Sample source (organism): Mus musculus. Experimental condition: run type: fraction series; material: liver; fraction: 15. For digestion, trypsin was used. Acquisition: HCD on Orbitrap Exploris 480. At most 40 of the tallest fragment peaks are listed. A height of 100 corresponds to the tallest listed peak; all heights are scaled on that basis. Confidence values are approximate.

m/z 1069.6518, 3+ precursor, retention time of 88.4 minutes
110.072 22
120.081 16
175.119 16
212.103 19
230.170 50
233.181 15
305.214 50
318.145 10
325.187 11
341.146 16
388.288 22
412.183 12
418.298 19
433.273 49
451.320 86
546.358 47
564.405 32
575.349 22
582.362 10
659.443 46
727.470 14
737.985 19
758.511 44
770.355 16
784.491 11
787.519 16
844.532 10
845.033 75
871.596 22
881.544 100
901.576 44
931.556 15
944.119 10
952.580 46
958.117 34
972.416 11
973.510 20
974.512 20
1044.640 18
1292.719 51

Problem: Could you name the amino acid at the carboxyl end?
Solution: It is lysine (K).

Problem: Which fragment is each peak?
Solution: y1+ +K[TMTpro] = 451.320, y2+ +L = 564.405, y3+ +Y = 727.470, y4+ +G = 784.491, y5+ +P = 881.544, y6+ +A = 952.580, y9+ +PQD = 1292.719, b1+ +[TMTpro]-Q = 433.273, b2+ +L = 546.358, b3+ +I = 659.443, b4+ +V = 758.511, b5+ +L = 871.596, b8++ +GNK[TMTpro] = 737.985, b9++ +V = 787.519, b10++ +D = 845.033, b11++ +L = 901.576, b12++ +L = 958.117, internal PGY = 318.145, internal PQD = 341.146, internal PQDA = 412.183, intact tag = 305.214

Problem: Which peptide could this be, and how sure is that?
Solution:
  [TMTpro]-QLIVLGNK[TMTpro]VDLLPQDAPGYLK[TMTpro] (prob. 99%)

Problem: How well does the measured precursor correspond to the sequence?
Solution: Expected m/z 1069.6493; deviation +2.4 ppm.

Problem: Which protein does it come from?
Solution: Nitric oxide-associated protein 1 (Noa1, Q9JJG9), residues 243 to 263.

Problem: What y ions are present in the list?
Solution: y1, y2, y3, y4, y5, y6 and y9.

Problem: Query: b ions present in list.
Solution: b1, b2, b3, b4, b5, b8, b9, b10, b11 and b12.